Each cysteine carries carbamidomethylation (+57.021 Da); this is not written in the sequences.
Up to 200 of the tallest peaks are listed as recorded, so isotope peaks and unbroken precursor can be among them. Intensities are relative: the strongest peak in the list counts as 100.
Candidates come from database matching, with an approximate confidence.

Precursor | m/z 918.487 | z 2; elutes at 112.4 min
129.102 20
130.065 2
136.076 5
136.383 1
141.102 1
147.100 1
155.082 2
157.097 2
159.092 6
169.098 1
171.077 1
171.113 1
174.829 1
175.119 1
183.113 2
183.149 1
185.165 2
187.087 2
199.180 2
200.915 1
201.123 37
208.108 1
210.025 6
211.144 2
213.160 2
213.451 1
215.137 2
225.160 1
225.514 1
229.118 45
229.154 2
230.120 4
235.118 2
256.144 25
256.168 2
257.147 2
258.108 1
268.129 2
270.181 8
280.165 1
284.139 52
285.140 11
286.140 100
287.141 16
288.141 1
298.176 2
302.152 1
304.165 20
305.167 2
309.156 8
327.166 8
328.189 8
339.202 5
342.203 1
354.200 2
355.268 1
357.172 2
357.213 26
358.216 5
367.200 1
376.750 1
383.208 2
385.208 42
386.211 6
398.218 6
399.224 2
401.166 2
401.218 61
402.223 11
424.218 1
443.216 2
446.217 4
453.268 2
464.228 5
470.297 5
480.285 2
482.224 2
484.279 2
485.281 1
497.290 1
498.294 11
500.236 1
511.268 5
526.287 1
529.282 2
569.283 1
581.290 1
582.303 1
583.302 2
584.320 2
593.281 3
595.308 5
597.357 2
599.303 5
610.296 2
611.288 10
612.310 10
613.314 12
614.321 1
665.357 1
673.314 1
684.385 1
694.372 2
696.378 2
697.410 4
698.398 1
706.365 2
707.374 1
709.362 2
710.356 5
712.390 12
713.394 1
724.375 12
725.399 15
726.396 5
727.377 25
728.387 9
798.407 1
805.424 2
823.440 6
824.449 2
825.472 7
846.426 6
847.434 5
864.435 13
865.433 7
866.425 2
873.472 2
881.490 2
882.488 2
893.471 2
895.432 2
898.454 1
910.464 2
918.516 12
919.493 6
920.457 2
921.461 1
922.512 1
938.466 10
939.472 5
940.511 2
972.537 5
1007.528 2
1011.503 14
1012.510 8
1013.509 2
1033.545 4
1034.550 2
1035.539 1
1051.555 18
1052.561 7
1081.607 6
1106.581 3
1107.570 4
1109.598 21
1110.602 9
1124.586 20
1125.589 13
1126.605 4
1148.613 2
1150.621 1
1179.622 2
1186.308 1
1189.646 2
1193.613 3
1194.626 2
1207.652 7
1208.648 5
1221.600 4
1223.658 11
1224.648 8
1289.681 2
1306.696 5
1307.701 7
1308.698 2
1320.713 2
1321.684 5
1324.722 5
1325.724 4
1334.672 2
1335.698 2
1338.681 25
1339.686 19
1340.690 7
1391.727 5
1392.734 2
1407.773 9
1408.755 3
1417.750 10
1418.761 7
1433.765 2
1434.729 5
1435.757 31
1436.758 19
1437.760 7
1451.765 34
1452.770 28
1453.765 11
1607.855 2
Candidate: DLGVLDVIFHPTQPWV
Assignment confidence: 99%
Could also be: nothing close
Mods: none; Formula: C88H130N20O23; Calculated mass: 1834.9618 Da; Cleavages seen: 12 of 15; Source protein: Ribosome biogenesis protein BOP1 (BOP1, Q14137); Organism: Homo sapiens; Neutral mass: 1834.959 Da
Fragment ions:
y2 304.165
y3 401.218
y4 529.282
y6 727.377
y7 864.435
y8 1011.503
y9 1124.586
y10 1223.658
y11 1338.681
y12 1451.765
y14 1607.855
b2 229.118
b3 286.140
b4 385.208
b5 498.294
b6 613.314
b7 712.390
b8 825.472
b9 972.537
b10 1109.598
b12 1307.701
b13 1435.757
y3-18 383.208
y4-18 511.268
y5-18 612.310
y6-18 709.362
y6-17 710.356
y7-18 846.426
y9-18 1106.581
y9-17 1107.570
y12-18 1433.765
y12-17 1434.729
b3-18 268.129
b4-18 367.200
b5-18 480.285
b6-18 595.308
b7-18 694.372
b12-18 1289.681
b13-18 1417.750
a2 201.123
a4 357.213
a5 470.297
a10 1081.607
int GV-28 129.102
int GV 157.097
int LG 171.113
int VL-28 185.165
int VL 213.160
int HP 235.118
int PW-28 256.144
int LGV 270.181
int PW 284.139
int PTQ-18 309.156
int PTQ 327.166
int VLD 328.189
int IFH 398.218
int PTQP 424.218
int HPTQ 464.228
int VIFH 497.290
int PTQPW 610.296
imm. W 159.092
b2 isotope 230.120
int PW-28 isotope 257.147
int PW isotope 285.140
b3 isotope 287.141
b3 2nd isotope 288.141
y2 isotope 305.167
a4 isotope 358.216
b4 isotope 386.211
int IFH isotope 399.224
y3 isotope 402.223
b6 isotope 614.321
b7 isotope 713.394
y6 isotope 728.387
y7-18 isotope 847.434
y7 isotope 865.433
y8 isotope 1012.510
y8 2nd isotope 1013.509
b10 isotope 1110.602
y9 isotope 1125.589
b12 isotope 1308.698
y11 isotope 1339.686
y11 2nd isotope 1340.690
b13-18 isotope 1418.761
b13 isotope 1436.758
b13 2nd isotope 1437.760
y12 isotope 1452.770
y12 2nd isotope 1453.765

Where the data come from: The sample derives from Homo sapiens. Recorded for this sample: material: lung tissue; clinical group: lung adenocarcinoma tumor; method: nanoLC-MS/MS, Q Exactive Plus, data-dependent, label-free. The spectra were recorded with HCD fragmentation.